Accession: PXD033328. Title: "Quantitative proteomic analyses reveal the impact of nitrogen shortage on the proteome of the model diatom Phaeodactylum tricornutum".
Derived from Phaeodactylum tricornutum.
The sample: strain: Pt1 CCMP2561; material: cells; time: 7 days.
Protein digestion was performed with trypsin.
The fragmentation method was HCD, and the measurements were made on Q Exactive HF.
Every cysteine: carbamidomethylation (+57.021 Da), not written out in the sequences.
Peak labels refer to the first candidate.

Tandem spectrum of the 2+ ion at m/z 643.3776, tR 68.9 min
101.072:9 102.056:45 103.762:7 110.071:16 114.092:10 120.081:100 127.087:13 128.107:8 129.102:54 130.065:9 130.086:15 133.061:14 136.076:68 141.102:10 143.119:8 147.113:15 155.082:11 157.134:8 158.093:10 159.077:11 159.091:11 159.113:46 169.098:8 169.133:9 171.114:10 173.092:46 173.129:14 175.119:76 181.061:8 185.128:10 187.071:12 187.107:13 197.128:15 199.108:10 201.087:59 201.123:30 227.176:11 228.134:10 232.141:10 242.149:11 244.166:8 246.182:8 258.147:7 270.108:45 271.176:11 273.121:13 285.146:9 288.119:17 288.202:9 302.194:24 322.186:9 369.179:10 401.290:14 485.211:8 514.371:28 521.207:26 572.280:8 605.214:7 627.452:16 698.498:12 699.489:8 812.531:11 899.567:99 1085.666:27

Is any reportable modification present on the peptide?
The answer is no.

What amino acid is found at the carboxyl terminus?
R (arginine).

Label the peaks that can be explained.
102.056	imm. E
158.093	y1-17
173.092	a2
175.119	y1
201.087	b2
270.108	b3-18
271.176	y2-17
273.121	SNA internal
288.119	b3
288.202	y2
369.179	b4-18
401.290	y3
514.371	y4
627.452	y5
698.498	y6
812.531	y7
899.567	y8
1085.666	y10

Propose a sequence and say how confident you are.
AESVSNAIIILR - firm

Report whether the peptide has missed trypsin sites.
No missed cleavages.